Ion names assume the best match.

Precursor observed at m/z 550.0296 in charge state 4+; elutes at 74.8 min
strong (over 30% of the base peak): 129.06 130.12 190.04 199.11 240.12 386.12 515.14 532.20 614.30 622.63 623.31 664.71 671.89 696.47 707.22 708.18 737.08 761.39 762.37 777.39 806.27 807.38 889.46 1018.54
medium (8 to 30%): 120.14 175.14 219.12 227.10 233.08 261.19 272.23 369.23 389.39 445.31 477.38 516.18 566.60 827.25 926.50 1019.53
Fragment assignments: 175.14: y1 | 272.23: y2 | 386.12: y3 | 515.14: y4 | 614.30: y5 | 761.39: y6 | 889.46: y7 | 445.31: y7^2 | 1018.54: y8 | 566.60: y9^2 | 623.31: y10^2 | 696.47: y11^2 | 707.22: b6 | 806.27: b7 | 477.38: b8^2 | 369.23: y3-NH3 | 120.14: imm. F | 516.18: y4+i | 708.18: b6+i | 762.37: y6+i | 1019.53: y8+i
Match: KSFNDDVM(+15.99)LIEKFVENPR
Confidence: 99%
Formula: C97H153N25O31S | Intensity explained: 57% | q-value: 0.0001

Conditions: Biological source: Xenopus laevis. Sample conditions: material: egg extract; extract: biotinylated H3.3 N-terminal tail peptide pull-down, streptavidin beads. Cleaved with trypsin. Mass spectrometer Orbitrap Fusion, fragmentation HCD. Expect fragment mass errors of up to 0.5 m/z.